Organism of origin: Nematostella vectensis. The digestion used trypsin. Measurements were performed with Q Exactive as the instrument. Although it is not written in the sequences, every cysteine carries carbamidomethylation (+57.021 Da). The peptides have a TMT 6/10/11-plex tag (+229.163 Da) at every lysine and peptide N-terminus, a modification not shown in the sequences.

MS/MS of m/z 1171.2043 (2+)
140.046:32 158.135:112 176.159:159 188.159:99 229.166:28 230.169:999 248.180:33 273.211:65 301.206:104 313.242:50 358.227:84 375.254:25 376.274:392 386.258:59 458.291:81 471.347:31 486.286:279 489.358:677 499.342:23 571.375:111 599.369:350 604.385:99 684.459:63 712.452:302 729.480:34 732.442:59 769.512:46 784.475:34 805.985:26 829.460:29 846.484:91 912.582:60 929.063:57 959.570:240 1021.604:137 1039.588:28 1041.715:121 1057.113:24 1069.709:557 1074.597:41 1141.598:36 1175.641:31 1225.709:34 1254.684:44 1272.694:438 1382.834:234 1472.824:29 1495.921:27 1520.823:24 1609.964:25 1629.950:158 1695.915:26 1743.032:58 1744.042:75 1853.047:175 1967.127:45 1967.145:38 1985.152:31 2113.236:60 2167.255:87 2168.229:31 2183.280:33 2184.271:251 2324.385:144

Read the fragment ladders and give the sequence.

Precursor m/z 1171.2043 at 2+ works out to 2340.394 Da neutral mass.

Reading the y ions from the C-terminus, with water plus a proton (19.018) as the start:
y1 376.274: +357.256 = K(+229.16)
y2 489.358: +113.084 = L/I
y3 604.385: +115.027 = D
y4 732.442: +128.057 = Q
y5 846.484: +114.042 = N
y6 959.570: +113.086 = L/I
y7 1074.597: +115.027 = D
y8 1175.641: +101.044 = T
y9 1272.694: +97.053 = P
y10 1629.950: +357.256 = K(+229.16)
y11 1743.032: +113.082 = L/I
Subtract the last y ion from the whole peptide (MH+): 598.37 = a stretch of undetermined residues

Take a proton (1.007) as the start and read the b series from the N-terminus:
b1 301.206: +300.199 = A with the terminal +229.16
b2 358.227: +57.021 = G
b3 486.286: +128.059 = Q
b4 599.369: +113.083 = L/I
b5 712.452: +113.083 = L/I
b6 1069.709: +357.257 = K(+229.16)
b? 1382.834: +313.125 = a stretch of undetermined residues
b? 1495.921: +113.087 = L/I
b? 1609.964: +114.043 = N
b? 1853.047: +243.083 = a gap that could be D + Q, or E + N, or G + W
From the last b ion up to MH+ less water: 470.34 = a gap that could be K(+229.16) + L/I

Record: peptide AGQLIKPTDINQDLK, matched; mass 2340.399 Da, calculated. The steps do not tell L from I, so the letters chosen there are not shown by the ladders.

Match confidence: 0.99
Interpreted peaks:
376.274  y(1) +K
489.358  y(2) +L
604.385  y(3) +D
732.442  y(4) +Q
846.484  y(5) +N
959.570  y(6) +I
1074.597  y(7) +D
1175.641  y(8) +T
1272.694  y(9) +P
1629.950  y(10) +K
1743.032  y(11) +I
301.206  b(1) +A
358.227  b(2) +G
486.286  b(3) +Q
599.369  b(4) +L
712.452  b(5) +I
1069.709  b(6) +K
1382.834  b(9) +PTD
1495.921  b(10) +I
1609.964  b(11) +N
1853.047  b(13) +QD
471.347  y(2)-H2O
829.460  y(5)-NH3
1254.684  y(9)-H2O
1967.145  y(13)-NH3
273.211  a(1)
458.291  a(3)
571.375  a(4)
684.459  a(5)
1041.715  a(6)
230.169  whole tag
1744.042  y(11) isotope